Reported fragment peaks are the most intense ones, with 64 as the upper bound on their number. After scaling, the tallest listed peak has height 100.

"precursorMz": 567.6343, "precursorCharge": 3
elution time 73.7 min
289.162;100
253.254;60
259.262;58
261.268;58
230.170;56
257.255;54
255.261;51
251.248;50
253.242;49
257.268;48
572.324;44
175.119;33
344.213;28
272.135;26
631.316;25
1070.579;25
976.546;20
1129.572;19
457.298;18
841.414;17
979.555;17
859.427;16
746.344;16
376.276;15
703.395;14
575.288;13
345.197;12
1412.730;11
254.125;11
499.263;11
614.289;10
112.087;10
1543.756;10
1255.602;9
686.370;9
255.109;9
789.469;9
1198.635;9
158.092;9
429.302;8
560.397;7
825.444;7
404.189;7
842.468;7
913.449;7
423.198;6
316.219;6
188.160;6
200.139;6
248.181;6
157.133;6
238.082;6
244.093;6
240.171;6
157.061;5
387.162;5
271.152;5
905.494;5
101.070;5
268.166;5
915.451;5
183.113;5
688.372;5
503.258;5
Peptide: [TMT6plex]-NIDNRLDQVDNR
ID confidence: very strong, 99%
Modified residues: a TMT 6/10/11-plex tag on the N-terminus
Molecular formula: C66[13C]4H118N23[15N]O25
Monoisotopic mass: 1699.8804 Da
Matched intensity: 45%
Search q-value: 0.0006
Residues whose order the peaks leave open: none
Assigned peaks:
mz,ion
101.07,imm(Q)
112.09,imm(R-NH3)
158.09,y1-NH3
175.12,y1
230.17,whole tag
271.15,y2-H2O
272.14,y2-NH3
289.16,y2
316.22,a1
344.21,b1
387.16,y3-NH3
404.19,y3
429.30,a2
457.30,b2
499.26,y8-H2O++
503.26,y4
572.32,b3
614.29,y5-NH3
631.32,y5
686.37,b4
746.34,y6
825.44,b5-NH3
841.41,y7-H2O
842.47,b5
859.43,y7
1070.58,b7
1129.57,y9
1198.64,b8
1412.73,b10

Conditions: Derived from Mytilus galloprovincialis. Experimental condition: material: oocytes; multiplexed conditions: seawater control, DMSO 1.5 M, ethylene glycol 1.5 M, each cryoprotectant with flash freezing or monitored slow freezing; fraction: 2. Proteins were cut into peptides with trypsin. The spectra were recorded on LTQ Orbitrap Elite.